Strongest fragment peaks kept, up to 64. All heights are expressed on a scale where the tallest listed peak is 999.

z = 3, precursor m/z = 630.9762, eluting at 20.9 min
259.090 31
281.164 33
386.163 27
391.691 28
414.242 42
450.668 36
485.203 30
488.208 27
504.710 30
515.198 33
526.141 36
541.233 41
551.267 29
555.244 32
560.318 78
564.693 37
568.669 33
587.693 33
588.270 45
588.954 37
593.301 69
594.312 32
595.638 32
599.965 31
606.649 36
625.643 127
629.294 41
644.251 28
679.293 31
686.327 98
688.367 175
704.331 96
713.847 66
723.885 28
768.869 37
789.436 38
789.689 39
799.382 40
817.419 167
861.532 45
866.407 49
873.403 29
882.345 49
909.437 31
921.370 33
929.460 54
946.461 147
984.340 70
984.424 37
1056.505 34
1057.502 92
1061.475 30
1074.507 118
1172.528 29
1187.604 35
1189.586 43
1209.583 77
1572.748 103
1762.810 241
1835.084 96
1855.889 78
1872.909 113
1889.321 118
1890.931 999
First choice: KW(kyn)EQQLQEEQEQKR [fair]
Assigned peaks: int. EQQ = 386.163, y3-17 = 414.242, y4 = 560.318, y9^2+ = 594.312, b5-18 = 686.327, y5 = 688.367, b5 = 704.331, y11-17^2+ = 713.847, b6 = 817.419, y13-17^2+ = 873.403, y7 = 946.461, b8-18 = 1056.505, b8-17 = 1057.502, b8 = 1074.507, y9 = 1187.604, y12 = 1572.748, y13 = 1762.810, precursor = 1890.931

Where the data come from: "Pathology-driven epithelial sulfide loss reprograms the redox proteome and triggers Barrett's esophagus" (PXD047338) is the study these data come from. Sample source (organism): Homo sapiens. The study examines protein persulfidation and total proteome changes in esophageal epithelium across healthy squamous, reflux-exposed (GERD) and metaplastic (Barrett's esophagus) tissue from patients. Experimental models altering hydrogen sulfide levels are also used. Sample conditions: material: esophageal biopsy. Digestion: trypsin. Mass spectrometer used: timsTOF Pro 2.